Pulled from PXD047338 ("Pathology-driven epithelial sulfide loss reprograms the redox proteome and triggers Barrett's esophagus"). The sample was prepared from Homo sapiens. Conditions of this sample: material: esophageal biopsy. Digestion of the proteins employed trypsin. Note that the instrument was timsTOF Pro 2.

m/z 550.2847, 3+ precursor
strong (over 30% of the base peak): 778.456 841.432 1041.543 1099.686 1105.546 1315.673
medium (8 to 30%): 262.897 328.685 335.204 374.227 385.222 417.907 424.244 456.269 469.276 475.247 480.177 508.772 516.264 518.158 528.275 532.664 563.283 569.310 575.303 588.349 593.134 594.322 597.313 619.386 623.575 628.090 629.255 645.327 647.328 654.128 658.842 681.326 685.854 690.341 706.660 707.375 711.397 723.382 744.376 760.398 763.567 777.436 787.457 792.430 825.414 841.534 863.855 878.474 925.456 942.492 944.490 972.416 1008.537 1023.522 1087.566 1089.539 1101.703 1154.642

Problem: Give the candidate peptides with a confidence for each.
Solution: GYIPIYTPFFM[+15.9949]RK [99%]

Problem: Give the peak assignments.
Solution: 597.313: y4; 707.375: b6; 744.376: y5; 777.436: y6-CH4SO; 841.432: y6; 925.456: y7-NH3; 942.492: y7; 1041.543: y8-CH4SO; 1105.546: y8; 1315.673: y10

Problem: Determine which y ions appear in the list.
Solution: y4, y5, y6, y7, y8 and y10.